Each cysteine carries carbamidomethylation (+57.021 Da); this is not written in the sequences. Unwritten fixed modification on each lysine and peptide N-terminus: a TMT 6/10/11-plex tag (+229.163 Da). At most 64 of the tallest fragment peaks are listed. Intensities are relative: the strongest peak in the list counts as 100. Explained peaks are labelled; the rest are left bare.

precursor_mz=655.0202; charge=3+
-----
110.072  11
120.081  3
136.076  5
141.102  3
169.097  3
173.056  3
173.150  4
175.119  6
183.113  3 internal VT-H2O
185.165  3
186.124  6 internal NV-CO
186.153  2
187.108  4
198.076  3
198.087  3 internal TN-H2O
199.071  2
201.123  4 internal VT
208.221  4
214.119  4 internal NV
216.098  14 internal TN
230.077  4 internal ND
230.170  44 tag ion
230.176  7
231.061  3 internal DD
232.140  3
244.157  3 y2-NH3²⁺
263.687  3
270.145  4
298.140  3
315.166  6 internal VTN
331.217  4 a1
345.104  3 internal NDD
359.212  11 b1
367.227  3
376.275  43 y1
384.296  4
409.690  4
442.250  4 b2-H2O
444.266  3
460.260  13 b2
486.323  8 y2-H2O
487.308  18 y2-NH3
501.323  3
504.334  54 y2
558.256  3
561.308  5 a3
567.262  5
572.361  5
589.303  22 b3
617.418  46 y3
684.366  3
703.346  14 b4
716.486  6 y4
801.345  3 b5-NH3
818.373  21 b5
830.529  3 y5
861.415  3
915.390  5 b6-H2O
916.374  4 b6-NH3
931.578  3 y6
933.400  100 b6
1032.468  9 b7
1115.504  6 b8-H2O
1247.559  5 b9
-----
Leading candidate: ETENDDVTNVIQK
P(correct): 99%
Modified residues: only the fixed ones | Theoretical neutral mass: 1962.0311 Da | Protein: Importin-8 (IPO8, O15397) | Measured neutral mass: 1962.039 Da | Residues whose order the peaks leave open: none

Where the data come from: Source species: Homo sapiens. The sample: run type: fraction series; material: cells; fraction: 2. The peptides result from digestion with trypsin. Instrument used: Q Exactive HF. Fragmentation used: HCD.